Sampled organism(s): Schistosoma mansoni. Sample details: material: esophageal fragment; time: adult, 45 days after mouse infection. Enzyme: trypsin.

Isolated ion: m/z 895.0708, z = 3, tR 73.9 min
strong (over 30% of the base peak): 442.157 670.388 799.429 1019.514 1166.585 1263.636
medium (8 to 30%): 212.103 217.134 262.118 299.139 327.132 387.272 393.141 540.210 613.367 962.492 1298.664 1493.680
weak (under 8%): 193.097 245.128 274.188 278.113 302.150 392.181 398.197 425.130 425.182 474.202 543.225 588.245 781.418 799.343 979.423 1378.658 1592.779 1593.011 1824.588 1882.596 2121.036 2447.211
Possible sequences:
1. YYFNYDIPNDDPFGYEGPEIVR (99%)
PTMs: none | Chemical formula: C126H167N27O39 | Explained intensity: 92% | Backbone bonds with an ion: 15 of 21 | Organism: Schistosoma mansoni | Residues whose order the peaks leave open: Y5-I7, P8-N9, P18-E19, V21-R22
Ion assignments:
internal PN 212.103
internal PF-CO 217.134
internal PF 245.128
internal FN 262.118
y2 274.188
internal NY 278.113
a2 299.139
internal PFG 302.150
b2 327.132
y3 387.272
internal YDI 392.181
internal NYD 393.141
internal YFN 425.182
internal PNDD 442.157
b3 474.202
internal FNYD 540.210
b4 588.245
y5 613.367
y6 670.388
y7-H2O 781.418
y7 799.429
y8 962.492
b7 979.423
y9 1019.514
y10 1166.585
y11 1263.636
y12 1378.658
y13 1493.680